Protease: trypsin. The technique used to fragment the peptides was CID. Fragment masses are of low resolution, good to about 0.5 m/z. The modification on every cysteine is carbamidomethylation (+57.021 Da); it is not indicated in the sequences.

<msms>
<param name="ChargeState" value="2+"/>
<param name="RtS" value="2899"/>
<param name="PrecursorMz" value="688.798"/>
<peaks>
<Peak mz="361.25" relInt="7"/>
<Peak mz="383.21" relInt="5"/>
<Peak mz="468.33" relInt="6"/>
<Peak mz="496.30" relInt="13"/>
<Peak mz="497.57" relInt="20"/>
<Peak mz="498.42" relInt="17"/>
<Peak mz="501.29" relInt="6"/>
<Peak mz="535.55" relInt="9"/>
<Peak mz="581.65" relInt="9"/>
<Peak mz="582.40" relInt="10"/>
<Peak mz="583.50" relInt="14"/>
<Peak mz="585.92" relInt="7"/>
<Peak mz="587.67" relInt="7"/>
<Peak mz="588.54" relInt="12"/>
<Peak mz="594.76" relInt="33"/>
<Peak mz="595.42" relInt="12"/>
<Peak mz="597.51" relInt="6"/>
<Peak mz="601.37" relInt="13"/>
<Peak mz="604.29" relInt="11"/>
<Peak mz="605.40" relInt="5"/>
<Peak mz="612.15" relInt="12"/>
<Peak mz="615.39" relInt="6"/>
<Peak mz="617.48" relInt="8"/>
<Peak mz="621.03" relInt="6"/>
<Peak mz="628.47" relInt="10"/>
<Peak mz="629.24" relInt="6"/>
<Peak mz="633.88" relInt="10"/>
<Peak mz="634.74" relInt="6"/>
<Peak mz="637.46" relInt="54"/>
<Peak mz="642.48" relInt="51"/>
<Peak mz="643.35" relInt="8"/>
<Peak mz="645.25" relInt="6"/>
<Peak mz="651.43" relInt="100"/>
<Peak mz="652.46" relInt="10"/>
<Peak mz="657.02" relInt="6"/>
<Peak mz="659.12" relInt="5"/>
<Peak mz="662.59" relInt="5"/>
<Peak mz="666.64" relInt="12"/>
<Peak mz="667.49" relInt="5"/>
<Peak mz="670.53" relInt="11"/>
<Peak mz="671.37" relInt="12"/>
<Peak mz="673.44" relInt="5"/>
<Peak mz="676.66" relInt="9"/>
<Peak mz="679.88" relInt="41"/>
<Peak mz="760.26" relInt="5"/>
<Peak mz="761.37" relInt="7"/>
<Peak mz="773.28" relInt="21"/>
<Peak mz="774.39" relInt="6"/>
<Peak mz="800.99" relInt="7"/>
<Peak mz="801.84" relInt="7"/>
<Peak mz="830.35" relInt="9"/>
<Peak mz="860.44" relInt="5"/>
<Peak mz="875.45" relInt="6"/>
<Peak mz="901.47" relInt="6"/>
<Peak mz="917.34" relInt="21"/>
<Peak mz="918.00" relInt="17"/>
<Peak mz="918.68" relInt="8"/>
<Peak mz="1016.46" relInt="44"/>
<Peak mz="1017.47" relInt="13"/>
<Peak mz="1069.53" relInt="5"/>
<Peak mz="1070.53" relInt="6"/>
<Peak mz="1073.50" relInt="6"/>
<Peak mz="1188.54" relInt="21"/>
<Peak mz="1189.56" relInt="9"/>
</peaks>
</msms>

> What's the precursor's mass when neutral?
Neutral mass = 2 × (m/z − 1.00728) = 1375.581 Da.

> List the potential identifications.
YHQDTQGWGDIG (0.99)

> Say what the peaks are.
{"b11++": 651.43, "b8": 1016.46, "prec-H2O++": 679.88, "b10++": 594.76, "b10": 1188.54, "b6": 773.28, "b8 isotope": 1017.47, "y6": 604.29, "b10 isotope": 1189.56, "b7": 830.35, "y4": 361.25, "b9": 1073.50, "b5": 645.25, "b6 isotope": 774.39, "y6 isotope": 605.40}

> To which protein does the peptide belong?
N-acetylmuramoyl-L-alanine amidase (PGLYRP2, Q96PD5), residues 435 to 446.

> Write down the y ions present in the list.
y4 and y6.